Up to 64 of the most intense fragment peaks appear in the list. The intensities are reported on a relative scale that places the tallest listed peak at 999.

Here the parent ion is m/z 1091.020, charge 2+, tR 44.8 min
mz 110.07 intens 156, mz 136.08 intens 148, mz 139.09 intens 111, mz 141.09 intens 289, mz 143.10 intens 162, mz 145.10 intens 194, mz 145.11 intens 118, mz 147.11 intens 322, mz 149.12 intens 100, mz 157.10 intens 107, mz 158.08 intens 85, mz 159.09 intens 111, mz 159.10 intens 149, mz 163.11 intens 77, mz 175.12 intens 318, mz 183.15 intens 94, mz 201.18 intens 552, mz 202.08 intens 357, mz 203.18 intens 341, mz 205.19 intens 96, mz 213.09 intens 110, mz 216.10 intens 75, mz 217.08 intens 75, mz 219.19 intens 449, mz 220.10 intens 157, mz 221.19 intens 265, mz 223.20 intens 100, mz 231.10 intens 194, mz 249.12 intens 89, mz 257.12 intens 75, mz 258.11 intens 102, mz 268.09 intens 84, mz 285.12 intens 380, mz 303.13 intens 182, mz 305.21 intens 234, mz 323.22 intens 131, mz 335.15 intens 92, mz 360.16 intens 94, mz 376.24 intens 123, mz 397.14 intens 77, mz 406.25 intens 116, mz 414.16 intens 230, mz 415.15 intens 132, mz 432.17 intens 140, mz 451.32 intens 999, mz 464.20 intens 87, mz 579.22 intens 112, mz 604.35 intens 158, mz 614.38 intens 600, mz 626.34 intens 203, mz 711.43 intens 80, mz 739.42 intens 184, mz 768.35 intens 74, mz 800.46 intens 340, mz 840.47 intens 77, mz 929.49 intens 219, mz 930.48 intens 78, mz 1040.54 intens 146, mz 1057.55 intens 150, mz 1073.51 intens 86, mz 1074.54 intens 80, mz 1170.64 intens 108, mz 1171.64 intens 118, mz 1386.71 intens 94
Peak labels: 451.32 is y1, 614.38 is y2, 800.46 is y3, 929.49 is y4, 1057.55 is y5, 1170.64 is y6, 1386.71 is y8, 202.08 is b2, 303.13 is b3, 432.17 is b4, 1040.54 is y5-NH3, 285.12 is b3-H2O, 414.16 is b4-H2O, 415.15 is b4-NH3, 136.08 is imm. Y, 159.09 is imm. W, 1171.64 is y6 13C
Rank 1: SNTEFTDSEIQEWYK[iTRAQ8plex] [confident, 99%]
Mods: an iTRAQ 8-plex tag on K15
Elemental formula: C90[13C]7H141N22[15N]O34
Backbone bonds with an ion: 10 of 14
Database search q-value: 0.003
Precursor neutral mass: 2180.025 Da
Order not shown by the fragments: S1-N2, F5-D7, S8-E9

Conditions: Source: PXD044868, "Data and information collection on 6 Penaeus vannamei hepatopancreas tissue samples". Sample species: Penaeus vannamei. Sample details: material: hepatopancreas; treatment: white spot syndrome virus infection; time: 12 h post infection. The peptides come from proteins digested with trypsin. Instrument: Q Exactive HF.